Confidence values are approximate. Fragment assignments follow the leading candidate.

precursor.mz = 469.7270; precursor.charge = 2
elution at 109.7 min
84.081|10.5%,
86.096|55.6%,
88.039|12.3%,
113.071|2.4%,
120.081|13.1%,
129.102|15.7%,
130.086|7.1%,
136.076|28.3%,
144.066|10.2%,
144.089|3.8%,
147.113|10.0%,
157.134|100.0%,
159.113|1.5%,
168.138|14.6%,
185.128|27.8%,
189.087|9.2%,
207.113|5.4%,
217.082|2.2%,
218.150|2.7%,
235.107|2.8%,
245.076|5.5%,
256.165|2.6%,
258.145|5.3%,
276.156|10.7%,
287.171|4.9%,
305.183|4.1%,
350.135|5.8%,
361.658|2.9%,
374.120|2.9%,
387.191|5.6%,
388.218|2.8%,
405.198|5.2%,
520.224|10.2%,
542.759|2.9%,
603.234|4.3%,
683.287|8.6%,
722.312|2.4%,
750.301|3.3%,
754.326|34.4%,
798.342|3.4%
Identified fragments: y1+ +K at 147.113 | y2+ +E at 276.156 | y3+ +E at 405.198 | y4+ +D at 520.224 | y5+ +Y at 683.287 | y6+ +A at 754.326 | b2+ +AI at 185.128 | b3+ +A at 256.165 | y1-H2O+ at 129.102 | y1-NH3+ at 130.086 | y2-H2O+ at 258.145 | y3-H2O+ at 387.191 | a2+ at 157.134 | AY-CO internal at 207.113 | DE-CO internal at 217.082 | AY internal at 235.107 | DE internal at 245.076 | AYD internal at 350.135 | DEE internal at 374.120 | Imm-K-NH3 at 84.081 | Imm-L/I at 86.096 | Imm-D at 88.039 | Imm-Y at 136.076
Matches:
1. AIAYDEEK | very high
Modified residues: none; Calculated mass: 937.4393 Da; Precursor mass error: +0.2 ppm; Backbone bonds with an ion: 6 of 7; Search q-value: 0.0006; From protein: Small ribosomal subunit protein bS1 (rpsA, Q9ZKF6); Observed mass: 937.439 Da

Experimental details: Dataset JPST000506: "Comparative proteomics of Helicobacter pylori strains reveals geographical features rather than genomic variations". Experimental condition: organism: Helicobacter pylori. Digested with trypsin.